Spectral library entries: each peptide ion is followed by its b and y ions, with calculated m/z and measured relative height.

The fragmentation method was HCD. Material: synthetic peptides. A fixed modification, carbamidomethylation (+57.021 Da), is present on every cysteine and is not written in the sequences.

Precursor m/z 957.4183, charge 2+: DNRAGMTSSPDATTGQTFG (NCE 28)
223.108 18 y2
324.155 26 y3
386.178 15 b3
452.214 6 y4
457.215 12 b4
509.235 5 y5
514.237 9 b5
566.738 4 b11++
602.257 6 b12++
610.283 13 y6
645.277 32 b6
652.780 12 b13++
703.304 6 b14++
711.331 8 y7
731.815 8 b15++
746.325 26 b7
782.368 4 y8
795.844 14 b16++
833.357 38 b8
846.368 49 b17++
897.395 5 y9
919.902 7 b18++
920.389 100 b9
994.448 33 y10
1081.480 8 y11
1132.469 32 b11
1168.512 3 y12
1203.506 39 b12
1269.559 3 y13
1304.554 32 b13
1405.601 18 b14
1462.623 9 b15
1590.681 5 b16

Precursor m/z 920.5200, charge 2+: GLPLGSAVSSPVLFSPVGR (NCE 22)
232.140 3 y2
268.166 8 b3
381.250 4 b4
428.262 10 y4
438.271 6 b5
515.294 15 y5
525.303 11 b6
596.340 11 b7
662.362 6 y6
695.409 20 b8
730.399 1 y15++
775.446 5 y7
782.441 9 b9
835.467 100 y17++
869.473 9 b10
971.567 21 y9
1058.599 14 y10
1065.594 2 b12
1145.631 28 y11
1178.678 2 b13
1244.700 13 y12
1315.737 6 y13
1325.746 4 b14
1402.769 4 y14
1412.778 2 b15
1459.790 6 y15

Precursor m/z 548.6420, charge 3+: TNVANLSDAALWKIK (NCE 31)
147.113 13 y1
216.098 100 b2
260.197 12 y2
315.166 18 b3
344.231 4 y5++
379.750 3 y6++
386.203 6 b4
388.292 16 y3
415.268 6 y7++
472.782 4 y8++
500.246 5 b5
516.298 19 y9++
572.840 22 y10++
574.371 31 y4
613.330 6 b6
629.861 39 y11++
665.380 64 y12++
687.455 20 y5
714.914 37 y13++
758.492 18 y6
771.936 6 y14++
815.389 3 b8
829.529 15 y7
944.556 19 y8
1031.588 41 y9
1144.672 8 y10
1258.715 4 y11
1329.753 2 y12

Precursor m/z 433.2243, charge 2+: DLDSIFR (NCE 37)
175.119 49 y1
229.118 19 b2
322.187 24 y2
344.145 3 b3
435.271 13 y3
522.303 81 y4
637.330 100 y5